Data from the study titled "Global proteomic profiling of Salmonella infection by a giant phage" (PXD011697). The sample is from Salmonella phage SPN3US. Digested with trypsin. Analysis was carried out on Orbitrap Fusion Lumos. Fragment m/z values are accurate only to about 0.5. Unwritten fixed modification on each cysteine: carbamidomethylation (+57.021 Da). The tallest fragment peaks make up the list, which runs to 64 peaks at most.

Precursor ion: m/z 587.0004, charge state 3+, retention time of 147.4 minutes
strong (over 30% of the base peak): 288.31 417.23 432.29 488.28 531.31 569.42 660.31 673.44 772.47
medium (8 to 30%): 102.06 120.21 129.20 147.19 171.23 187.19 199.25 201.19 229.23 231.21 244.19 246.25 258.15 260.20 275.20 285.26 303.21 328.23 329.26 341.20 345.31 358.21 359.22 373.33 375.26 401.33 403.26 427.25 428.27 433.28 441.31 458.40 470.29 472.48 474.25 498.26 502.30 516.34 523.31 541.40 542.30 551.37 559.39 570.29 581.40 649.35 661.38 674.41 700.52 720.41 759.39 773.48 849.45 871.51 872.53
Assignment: (+42.01)-LFEVEVEVVNTLVVK (high, 90%)
Elemental formula: C82H135N17O25 | Matched intensity: 38% | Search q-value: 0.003 | Residues the ladder does not order: L1-F2
Peaks accounted for:
432.29 → b3
660.31 → b5
673.44 → y6
772.47 → y7
531.31 → b4
559.39 → y5
328.23 → y3-NH3
661.38 → b5 13C
674.41 → y6 13C
871.51 → y8
773.48 → y7 13C
120.21 → immonium F
303.21 → b2
759.39 → b6
458.40 → y4
275.20 → a2
246.25 → y2
147.19 → y1
433.28 → b3 13C
872.53 → y8 13C
345.31 → y3
441.31 → y4-NH3
541.40 → y5-H2O or y10-H2O²⁺